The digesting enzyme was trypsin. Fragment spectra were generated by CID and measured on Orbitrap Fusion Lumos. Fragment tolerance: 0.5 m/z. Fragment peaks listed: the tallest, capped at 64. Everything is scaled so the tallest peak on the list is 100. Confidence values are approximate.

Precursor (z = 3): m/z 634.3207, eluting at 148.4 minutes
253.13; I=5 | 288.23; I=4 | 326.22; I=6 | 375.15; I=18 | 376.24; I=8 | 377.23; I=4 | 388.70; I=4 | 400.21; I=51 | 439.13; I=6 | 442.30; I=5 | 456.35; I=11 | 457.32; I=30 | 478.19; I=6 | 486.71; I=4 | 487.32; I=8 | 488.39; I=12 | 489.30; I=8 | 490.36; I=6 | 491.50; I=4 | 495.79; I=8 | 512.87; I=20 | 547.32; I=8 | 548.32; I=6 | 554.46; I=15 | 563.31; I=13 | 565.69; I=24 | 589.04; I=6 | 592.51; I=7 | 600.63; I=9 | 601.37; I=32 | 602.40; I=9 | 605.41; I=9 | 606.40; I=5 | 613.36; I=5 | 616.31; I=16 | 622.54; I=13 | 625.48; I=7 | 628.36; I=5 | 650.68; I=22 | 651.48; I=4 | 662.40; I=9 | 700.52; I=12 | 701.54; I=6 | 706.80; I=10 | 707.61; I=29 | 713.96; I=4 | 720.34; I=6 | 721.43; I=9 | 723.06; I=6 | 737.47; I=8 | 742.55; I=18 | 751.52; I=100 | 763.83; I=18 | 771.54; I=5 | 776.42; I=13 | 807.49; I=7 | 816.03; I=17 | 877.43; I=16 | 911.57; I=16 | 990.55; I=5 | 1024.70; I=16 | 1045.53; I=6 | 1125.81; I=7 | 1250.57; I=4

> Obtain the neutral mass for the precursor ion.
(m/z − 1.00728) × 3 = 1899.940 Da.

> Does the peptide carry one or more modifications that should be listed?
Yes, the peptide carries a TMT 6/10/11-plex tag on the N-terminus and carbamidomethylation on C9.

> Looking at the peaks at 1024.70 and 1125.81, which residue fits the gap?
Difference 101.11, in line with threonine (T) (residue mass 101.05).

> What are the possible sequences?
[TMT6plex]-INPPPYLTC[Carbamidomethyl]ESFPH (prob. 99%)

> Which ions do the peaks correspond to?
253.13 -> y2; 400.21 -> y3; 487.32 -> y4; 616.31 -> y5; 776.42 -> y6; 388.70 -> y6++; 877.43 -> y7; 990.55 -> y8; 495.79 -> y8++; 1250.57 -> y10; 723.06 -> y12++; 457.32 -> b2; 651.48 -> b4; 911.57 -> b6; 456.35 -> b6++; 1024.70 -> b7; 512.87 -> b7++; 1125.81 -> b8; 563.31 -> b8++; 751.52 -> b11++; 713.96 -> y12-H2O++; 742.55 -> b11-H2O++; 816.03 -> b12-H2O++; 554.46 -> b3 or b8-H2O++

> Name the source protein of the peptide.
Haloacid dehalogenase-like hydrolase domain-containing protein 2 (HDHD2, Q9H0R4), residues 236 to 249.

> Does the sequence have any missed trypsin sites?
There are none.